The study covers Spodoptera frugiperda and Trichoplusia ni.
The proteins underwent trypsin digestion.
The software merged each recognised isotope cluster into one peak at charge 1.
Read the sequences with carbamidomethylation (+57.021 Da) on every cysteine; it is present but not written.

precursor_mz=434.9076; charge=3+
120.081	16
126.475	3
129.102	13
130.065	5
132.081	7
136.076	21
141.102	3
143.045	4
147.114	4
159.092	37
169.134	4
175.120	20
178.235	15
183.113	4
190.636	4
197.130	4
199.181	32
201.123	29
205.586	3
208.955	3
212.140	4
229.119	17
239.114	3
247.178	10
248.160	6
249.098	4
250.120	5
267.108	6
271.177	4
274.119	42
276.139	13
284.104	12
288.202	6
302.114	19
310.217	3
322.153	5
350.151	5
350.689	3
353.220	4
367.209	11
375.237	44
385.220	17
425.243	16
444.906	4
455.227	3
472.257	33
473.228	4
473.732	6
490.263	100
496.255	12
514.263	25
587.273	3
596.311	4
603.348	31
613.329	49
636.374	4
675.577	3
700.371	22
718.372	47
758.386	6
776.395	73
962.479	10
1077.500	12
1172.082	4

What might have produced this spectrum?
  M[Oxidation]KPVLDIDSLR (high, 99%)

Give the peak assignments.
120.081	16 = unassigned
126.475	3 = unassigned
129.102	13 = unassigned
130.065	5 = unassigned
132.081	7 = unassigned
136.076	21 = unassigned
141.102	3 = unassigned
143.045	4 = unassigned
147.114	4 = unassigned
159.092	37 = unassigned
169.134	4 = unassigned
175.120	20 = y1
178.235	15 = unassigned
183.113	4 = unassigned
190.636	4 = unassigned
197.130	4 = unassigned
199.181	32 = unassigned
201.123	29 = unassigned
205.586	3 = unassigned
208.955	3 = unassigned
212.140	4 = b2-CH4SO
229.119	17 = unassigned
239.114	3 = unassigned
247.178	10 = unassigned
248.160	6 = unassigned
249.098	4 = unassigned
250.120	5 = unassigned
267.108	6 = unassigned
271.177	4 = y2-NH3
274.119	42 = unassigned
276.139	13 = b2
284.104	12 = unassigned
288.202	6 = y2
302.114	19 = unassigned
310.217	3 = unassigned
322.153	5 = unassigned
350.151	5 = unassigned
350.689	3 = b6++
353.220	4 = unassigned
367.209	11 = unassigned
375.237	44 = y3
385.220	17 = unassigned
425.243	16 = int PVLD
444.906	4 = unassigned
455.227	3 = b4-NH3
472.257	33 = b4
473.228	4 = y4-NH3
473.732	6 = unassigned
490.263	100 = y4
496.255	12 = unassigned
514.263	25 = unassigned
587.273	3 = unassigned
596.311	4 = unassigned
603.348	31 = y5
613.329	49 = unassigned
636.374	4 = b6-CH4SO
675.577	3 = unassigned
700.371	22 = b6
718.372	47 = y6
758.386	6 = unassigned
776.395	73 = unassigned
962.479	10 = unassigned
1077.500	12 = unassigned
1172.082	4 = unassigned